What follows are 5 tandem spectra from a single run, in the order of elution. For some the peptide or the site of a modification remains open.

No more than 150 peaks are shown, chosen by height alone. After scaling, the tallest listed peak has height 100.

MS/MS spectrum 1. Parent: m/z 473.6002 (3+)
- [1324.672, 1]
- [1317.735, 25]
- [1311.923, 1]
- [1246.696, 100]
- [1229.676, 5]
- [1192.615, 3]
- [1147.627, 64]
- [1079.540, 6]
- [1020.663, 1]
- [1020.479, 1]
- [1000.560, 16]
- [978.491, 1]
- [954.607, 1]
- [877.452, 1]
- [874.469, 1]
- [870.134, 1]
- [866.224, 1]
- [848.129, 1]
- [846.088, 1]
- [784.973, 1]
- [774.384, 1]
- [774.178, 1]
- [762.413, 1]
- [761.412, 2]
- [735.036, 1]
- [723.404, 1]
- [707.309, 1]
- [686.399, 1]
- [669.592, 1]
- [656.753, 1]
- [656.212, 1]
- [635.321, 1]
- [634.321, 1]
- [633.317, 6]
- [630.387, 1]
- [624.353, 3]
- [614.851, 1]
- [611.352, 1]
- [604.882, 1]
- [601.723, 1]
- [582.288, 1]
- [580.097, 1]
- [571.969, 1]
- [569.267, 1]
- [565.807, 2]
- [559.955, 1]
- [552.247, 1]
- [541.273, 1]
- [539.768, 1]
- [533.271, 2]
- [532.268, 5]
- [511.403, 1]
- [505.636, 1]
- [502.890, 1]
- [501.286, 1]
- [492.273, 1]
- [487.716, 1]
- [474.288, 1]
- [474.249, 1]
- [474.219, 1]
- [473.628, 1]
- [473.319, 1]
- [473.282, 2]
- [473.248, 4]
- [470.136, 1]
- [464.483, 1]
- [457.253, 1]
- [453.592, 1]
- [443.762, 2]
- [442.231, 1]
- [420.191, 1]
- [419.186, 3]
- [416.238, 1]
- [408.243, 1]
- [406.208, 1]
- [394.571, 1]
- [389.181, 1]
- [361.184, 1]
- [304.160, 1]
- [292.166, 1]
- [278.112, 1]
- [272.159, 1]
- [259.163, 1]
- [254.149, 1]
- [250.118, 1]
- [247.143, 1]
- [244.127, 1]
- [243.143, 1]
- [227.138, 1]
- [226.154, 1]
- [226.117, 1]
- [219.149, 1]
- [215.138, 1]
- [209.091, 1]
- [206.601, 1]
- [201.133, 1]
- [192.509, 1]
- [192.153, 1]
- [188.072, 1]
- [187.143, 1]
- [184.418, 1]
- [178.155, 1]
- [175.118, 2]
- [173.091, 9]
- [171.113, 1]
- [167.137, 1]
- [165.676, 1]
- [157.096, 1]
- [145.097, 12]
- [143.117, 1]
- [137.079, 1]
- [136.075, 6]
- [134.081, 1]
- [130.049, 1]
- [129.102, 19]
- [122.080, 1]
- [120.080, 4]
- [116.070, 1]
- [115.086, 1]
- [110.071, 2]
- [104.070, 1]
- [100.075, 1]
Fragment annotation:
120.080,imm(F)
143.117,internal AV-28
145.097,a2
171.113,internal AV
173.091,b2
175.118,y1
219.149,internal VF-28
247.143,internal VF
254.149,b3-18
272.159,b3
361.184,internal VFN
408.243,y7(2+)
416.238,y11(3+)
443.762,y8(2+)
457.253,internal RDGK
492.273,y9-17(2+)
565.807,y10-17(2+)
614.851,y11-18(2+)
1000.560,y9
1147.627,y10
1229.676,y11-17
1246.696,y11
1317.735,y12
Candidate: TAVFNAARDGKLR
Conf.: 0.95
Chemical formula: C61H103N21O18 | Observed mass: 1417.779 Da

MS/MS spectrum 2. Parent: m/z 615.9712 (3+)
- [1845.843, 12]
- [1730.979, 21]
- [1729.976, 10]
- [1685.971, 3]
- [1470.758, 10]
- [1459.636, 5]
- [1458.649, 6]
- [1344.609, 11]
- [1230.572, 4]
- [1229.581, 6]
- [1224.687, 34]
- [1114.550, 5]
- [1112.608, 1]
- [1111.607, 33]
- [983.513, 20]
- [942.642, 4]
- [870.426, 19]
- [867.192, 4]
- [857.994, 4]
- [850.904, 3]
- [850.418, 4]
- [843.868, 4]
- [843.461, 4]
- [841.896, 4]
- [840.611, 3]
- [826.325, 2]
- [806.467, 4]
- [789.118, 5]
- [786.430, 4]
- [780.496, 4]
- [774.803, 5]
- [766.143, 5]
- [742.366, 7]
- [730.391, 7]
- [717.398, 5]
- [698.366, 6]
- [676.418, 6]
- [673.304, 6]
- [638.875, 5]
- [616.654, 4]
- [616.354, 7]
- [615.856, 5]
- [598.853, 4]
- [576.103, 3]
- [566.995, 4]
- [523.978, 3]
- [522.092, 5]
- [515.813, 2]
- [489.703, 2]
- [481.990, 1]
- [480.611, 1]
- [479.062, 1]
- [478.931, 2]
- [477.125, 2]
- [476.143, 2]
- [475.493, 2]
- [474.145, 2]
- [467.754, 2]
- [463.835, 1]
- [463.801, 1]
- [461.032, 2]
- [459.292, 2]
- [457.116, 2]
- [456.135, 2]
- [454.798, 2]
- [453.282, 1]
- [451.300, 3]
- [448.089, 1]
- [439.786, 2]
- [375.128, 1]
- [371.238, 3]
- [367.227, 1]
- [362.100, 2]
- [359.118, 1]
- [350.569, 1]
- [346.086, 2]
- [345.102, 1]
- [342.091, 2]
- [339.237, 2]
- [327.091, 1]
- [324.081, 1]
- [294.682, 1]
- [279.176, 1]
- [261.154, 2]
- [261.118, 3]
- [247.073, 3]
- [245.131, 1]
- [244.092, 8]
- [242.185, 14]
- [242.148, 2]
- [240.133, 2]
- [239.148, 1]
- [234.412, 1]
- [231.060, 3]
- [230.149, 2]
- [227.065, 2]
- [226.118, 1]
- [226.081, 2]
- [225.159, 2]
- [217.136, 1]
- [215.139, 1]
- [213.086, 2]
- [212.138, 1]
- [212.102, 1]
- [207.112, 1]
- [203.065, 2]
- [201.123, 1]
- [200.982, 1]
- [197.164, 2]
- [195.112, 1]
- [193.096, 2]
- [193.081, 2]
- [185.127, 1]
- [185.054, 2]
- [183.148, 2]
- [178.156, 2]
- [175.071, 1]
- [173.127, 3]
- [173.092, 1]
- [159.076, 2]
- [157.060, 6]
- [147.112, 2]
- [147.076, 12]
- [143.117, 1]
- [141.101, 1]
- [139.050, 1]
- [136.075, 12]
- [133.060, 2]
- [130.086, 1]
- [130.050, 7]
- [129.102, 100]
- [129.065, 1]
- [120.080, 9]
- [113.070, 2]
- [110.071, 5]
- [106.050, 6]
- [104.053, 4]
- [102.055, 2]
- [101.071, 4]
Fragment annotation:
101.071,imm(Q)
104.053,imm(M)
129.065,y1-18
130.050,y1-17
147.076,y1
225.159,b2-17
242.148,internal GAL
242.185,b2
244.092,y2-17
261.118,y2
339.237,b3
345.102,internal DDN
359.118,y3-17
362.100,internal MDD
453.282,internal PLKN
474.145,y4-17
476.143,internal MDDN
841.896,b16-17(2+)
850.418,b16(2+)
1111.607,b11
1112.608,b11 iso1
1224.687,b12
1470.758,b14
Candidate: LKPLKNSSDGALMDDNQ
Conf.: 0.90
Chemical formula: C76H128N22O29S | Observed mass: 1844.892 Da

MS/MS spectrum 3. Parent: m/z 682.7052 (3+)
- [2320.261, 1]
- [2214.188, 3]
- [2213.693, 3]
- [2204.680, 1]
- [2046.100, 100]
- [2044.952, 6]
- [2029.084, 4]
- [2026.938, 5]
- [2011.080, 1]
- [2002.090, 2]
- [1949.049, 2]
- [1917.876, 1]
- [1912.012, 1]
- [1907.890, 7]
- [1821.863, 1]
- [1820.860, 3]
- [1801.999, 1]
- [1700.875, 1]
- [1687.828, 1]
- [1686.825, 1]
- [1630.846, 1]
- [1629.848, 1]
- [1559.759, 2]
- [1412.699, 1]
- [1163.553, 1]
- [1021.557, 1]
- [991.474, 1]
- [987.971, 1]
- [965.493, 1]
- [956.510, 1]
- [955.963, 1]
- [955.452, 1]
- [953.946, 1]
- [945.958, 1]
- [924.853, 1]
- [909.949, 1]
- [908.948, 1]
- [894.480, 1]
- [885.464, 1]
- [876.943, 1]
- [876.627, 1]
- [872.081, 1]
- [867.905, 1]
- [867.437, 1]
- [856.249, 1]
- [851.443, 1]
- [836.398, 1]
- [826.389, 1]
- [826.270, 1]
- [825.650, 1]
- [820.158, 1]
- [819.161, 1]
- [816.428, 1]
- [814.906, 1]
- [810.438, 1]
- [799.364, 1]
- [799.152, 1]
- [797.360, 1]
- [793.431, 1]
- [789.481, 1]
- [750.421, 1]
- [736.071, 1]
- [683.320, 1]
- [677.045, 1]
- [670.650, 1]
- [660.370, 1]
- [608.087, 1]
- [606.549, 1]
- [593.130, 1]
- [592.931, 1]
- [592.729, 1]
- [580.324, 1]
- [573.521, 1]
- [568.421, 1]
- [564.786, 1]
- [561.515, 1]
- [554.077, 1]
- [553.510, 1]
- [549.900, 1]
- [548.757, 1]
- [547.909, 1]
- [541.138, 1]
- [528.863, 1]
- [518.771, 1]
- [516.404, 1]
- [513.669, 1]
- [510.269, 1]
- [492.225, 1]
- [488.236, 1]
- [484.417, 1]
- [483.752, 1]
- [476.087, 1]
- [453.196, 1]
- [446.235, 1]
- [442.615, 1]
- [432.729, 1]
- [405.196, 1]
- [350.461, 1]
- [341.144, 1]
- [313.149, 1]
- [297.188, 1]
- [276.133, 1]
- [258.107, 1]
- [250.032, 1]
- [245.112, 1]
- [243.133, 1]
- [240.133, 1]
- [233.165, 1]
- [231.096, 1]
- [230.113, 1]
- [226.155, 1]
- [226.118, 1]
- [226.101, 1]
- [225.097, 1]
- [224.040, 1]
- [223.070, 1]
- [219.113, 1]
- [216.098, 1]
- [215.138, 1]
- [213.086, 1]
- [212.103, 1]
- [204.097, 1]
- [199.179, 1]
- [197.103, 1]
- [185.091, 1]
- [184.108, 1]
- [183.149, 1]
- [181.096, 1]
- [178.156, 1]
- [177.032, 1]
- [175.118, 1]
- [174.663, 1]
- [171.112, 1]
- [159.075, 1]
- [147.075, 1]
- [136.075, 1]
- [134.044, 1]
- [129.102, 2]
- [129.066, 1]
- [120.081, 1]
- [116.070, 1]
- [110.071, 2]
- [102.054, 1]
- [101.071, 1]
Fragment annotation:
102.054,imm(E)
110.071,imm(H)
116.070,y1
120.081,imm(F)
136.075,imm(Y)
233.165,a2
245.112,y2
432.729,b6(2+)
518.771,b8(2+)
580.324,b4
660.370,y12(2+)
894.480,y8-17
965.493,b7
1629.848,y14
1630.846,y14 iso1
1801.999,b15
2046.100,p
Candidate: FLRYFHTAVSRPGLREP
Conf.: 0.60
Competing matches: anything else, 0.40
Observed mass: 2045.094 Da

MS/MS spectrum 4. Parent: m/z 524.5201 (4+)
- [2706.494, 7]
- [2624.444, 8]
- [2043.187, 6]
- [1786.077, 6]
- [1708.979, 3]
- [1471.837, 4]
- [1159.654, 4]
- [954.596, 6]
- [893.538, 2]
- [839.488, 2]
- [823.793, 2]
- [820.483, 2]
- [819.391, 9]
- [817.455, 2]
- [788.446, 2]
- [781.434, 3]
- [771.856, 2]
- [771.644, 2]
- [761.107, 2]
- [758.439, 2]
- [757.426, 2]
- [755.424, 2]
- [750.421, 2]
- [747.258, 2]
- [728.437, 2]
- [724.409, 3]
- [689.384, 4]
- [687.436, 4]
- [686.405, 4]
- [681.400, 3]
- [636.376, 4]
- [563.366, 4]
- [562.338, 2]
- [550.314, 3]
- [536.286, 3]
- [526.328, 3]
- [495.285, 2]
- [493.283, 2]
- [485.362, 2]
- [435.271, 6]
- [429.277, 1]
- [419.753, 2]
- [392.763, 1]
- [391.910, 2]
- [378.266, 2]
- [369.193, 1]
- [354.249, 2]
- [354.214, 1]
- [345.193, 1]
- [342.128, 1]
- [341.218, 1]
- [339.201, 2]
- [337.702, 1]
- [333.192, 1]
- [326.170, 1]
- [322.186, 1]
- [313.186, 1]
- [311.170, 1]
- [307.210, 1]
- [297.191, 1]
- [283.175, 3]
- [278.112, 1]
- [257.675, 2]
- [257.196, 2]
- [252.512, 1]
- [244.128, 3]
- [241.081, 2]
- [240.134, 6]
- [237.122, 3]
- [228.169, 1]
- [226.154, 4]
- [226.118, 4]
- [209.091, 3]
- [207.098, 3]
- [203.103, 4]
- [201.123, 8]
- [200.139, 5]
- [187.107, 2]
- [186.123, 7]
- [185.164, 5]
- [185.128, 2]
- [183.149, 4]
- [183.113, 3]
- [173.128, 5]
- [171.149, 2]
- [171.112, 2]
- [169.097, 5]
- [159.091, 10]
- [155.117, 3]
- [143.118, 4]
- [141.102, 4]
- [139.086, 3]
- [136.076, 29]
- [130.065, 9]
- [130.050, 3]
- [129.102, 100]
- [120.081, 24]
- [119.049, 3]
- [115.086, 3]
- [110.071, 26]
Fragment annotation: none made
Candidate: no reliable match
Observed mass: 2094.051 Da

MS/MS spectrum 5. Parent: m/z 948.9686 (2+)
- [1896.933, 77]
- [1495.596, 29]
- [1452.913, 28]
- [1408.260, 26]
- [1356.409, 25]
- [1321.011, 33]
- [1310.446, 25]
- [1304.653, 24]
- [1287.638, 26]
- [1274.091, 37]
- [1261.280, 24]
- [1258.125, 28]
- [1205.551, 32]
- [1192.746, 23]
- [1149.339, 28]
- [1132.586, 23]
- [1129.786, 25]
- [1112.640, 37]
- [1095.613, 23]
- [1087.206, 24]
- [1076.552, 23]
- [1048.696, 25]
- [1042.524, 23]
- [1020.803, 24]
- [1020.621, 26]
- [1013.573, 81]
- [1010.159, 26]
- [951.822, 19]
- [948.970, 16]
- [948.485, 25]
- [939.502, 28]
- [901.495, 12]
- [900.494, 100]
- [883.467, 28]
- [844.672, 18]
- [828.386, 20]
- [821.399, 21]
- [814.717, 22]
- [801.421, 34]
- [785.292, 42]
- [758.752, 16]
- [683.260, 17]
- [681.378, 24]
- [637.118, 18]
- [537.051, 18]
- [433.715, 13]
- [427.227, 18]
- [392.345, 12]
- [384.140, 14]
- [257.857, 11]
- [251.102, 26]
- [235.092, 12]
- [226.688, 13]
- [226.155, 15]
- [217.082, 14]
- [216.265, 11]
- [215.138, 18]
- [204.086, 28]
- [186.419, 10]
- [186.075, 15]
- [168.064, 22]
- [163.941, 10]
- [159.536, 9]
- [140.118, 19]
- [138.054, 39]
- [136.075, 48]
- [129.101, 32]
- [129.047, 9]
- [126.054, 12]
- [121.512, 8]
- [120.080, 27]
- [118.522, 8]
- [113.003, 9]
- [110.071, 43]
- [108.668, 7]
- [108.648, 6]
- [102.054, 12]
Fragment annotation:
120.080,imm(F)
136.075,imm(Y)
384.140,y3
427.227,b4
785.292,y7
801.421,b7
883.467,b8-17
900.494,b8
901.495,b8 iso1
948.970,p(2+)
1013.573,b9
1095.613,b10-17
1112.640,b10
1896.933,p
Candidate: SPNKNFLVIVTDGQSYD
Conf.: 0.90
Chemical formula: C84H129N21O29 | Observed mass: 1895.923 Da

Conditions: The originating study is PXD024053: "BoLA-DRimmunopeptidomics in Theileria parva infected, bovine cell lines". Source organism: Bos taurus. No protease was used to prepare these peptides.